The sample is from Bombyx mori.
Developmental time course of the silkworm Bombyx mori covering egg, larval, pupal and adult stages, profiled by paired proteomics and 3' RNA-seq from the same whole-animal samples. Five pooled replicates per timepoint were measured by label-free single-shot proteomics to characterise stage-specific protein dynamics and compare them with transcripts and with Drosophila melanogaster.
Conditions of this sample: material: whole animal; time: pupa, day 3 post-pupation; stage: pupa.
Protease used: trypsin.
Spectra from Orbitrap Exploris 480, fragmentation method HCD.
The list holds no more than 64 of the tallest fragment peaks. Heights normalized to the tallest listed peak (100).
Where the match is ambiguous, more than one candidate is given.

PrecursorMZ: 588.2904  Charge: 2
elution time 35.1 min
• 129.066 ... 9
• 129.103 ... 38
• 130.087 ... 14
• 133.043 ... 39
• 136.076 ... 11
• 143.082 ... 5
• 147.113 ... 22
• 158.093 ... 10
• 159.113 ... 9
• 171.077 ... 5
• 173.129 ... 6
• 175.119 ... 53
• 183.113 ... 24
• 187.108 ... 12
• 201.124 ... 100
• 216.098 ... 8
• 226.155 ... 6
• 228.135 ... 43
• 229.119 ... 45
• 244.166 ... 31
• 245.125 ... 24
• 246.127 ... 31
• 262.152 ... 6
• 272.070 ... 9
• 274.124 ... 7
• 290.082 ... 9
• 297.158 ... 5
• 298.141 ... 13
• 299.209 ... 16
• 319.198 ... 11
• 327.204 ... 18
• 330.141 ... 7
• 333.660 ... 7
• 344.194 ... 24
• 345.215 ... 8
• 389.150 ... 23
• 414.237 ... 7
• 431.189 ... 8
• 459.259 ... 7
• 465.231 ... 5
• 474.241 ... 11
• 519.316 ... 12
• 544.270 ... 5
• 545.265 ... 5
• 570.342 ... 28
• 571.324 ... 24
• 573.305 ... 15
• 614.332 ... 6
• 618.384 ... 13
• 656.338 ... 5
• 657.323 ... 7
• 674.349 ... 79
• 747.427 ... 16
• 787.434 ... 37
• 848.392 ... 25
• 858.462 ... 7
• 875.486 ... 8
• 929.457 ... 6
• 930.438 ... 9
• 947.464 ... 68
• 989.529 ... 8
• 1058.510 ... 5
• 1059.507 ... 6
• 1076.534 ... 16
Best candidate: VEC[+57.0215]ITNNTPK
Certainty: 0.99
Mods: carbamidomethylation on C3; Intensity explained: 58%; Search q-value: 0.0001; Observed mass: 1174.566 Da; Residues whose order the peaks leave open: V1-E2
Annotated peaks:
* 147.113 = y1
* 244.166 = y2
* 345.215 = y3
* 459.259 = y4
* 573.305 = y5
* 674.349 = y6
* 787.434 = y7
* 947.464 = y8
* 474.241 = y8++
* 229.119 = b2
* 389.150 = b3
* 129.103 = y1-H2O
* 130.087 = y1-NH3
* 226.155 = y2-H2O
* 327.204 = y3-H2O
* 656.338 = y6-H2O
* 657.323 = y6-NH3
* 929.457 = y8-H2O
* 930.438 = y8-NH3
* 465.231 = y8-H2O++
* 201.124 = a2
* 216.098 = internal-TN
* 246.127 = internal-C[+57.0215]I-CO
* 272.070 = internal-EC[+57.0215]-H2O
* 274.124 = internal-C[+57.0215]I
* 290.082 = internal-EC[+57.0215]
* 330.141 = internal-TNN
* 431.189 = internal-TNNT
* 133.043 = imm C(cam)
Apparently also in the isolation window: VSNQEVTVTAK (2+), giving b2 187.108, y3 319.198, y5 519.316, y6 618.384, y7 747.427, y8 875.486, y9 989.529